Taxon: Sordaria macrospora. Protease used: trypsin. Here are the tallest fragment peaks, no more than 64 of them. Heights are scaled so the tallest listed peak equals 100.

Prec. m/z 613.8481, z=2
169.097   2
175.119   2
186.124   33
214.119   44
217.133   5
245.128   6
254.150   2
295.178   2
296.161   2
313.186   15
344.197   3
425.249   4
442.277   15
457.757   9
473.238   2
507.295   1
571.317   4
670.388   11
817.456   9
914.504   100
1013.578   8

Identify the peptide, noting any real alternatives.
{"NVVPFVEPGLR": 0.99}

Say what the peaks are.
y1+ 175.119, y4+ 442.277, y5+ 571.317, y6+ 670.388, y7+ 817.456, y8+ 914.504, y8++ 457.757, y9+ 1013.578, y9++ 507.295, b2+ 214.119, b3+ 313.186, y4-NH3+ 425.249, b3-H2O+ 295.178, b3-NH3+ 296.161, a2+ 186.124, internal PF-CO 217.133, internal PF 245.128, internal VPF 344.197, internal PFVE 473.238

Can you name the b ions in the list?
b2 and b3.

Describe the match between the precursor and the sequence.
Taking 613.8482 as the calculated m/z, the error equals -0.2 ppm.

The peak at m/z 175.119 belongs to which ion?
m/z 175.119: y1+, the last residue (R), charge 1+.

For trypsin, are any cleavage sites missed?
No.